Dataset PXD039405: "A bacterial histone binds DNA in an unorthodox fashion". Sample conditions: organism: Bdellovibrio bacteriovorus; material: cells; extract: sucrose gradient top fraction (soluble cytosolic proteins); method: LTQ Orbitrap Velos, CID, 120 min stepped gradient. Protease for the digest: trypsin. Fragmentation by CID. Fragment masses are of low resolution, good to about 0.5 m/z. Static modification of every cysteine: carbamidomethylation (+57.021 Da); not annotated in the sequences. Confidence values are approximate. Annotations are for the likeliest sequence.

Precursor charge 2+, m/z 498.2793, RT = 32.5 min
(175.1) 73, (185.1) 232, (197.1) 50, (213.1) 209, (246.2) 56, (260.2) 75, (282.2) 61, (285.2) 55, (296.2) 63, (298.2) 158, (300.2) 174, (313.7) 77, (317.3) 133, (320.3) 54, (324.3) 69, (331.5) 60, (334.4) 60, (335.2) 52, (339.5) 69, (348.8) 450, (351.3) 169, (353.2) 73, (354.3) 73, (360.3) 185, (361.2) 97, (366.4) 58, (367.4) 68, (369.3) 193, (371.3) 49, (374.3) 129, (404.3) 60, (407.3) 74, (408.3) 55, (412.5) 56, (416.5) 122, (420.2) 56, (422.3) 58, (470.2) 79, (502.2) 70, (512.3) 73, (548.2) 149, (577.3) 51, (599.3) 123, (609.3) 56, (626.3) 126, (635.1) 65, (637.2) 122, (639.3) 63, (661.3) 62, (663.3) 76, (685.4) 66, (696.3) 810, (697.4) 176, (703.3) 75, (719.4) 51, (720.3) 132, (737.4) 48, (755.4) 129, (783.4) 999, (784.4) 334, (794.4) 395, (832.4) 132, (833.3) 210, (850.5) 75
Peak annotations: 246.2: y2 +VK; 470.2: y4 +SH; 599.3: y5 +E; 696.3: y6 +P; 348.8: y6(2+); 783.4: y7 +S; 213.1: b2 +VL; 300.2: b3 +S; 282.2: b3-H2O; 185.1: a2; 697.4: y6 M+1; 784.4: y7 M+1
Interpretation: VLSPESHVK
Reliability: 98%
Other candidates: none in contention
Modifications: none
Elemental formula: C44H74N12O14
Theoretical neutral mass: 994.5447 Da
Mass error: -0.7 ppm
Explained intensity: 43%
Cleavages seen: 5 of 8
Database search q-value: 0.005
Taxon: Bdellovibrio bacteriovorus
Precursor neutral mass: 994.544 Da
Order not fixed by the main ion series: V1-L2, S6-H7, V8-K9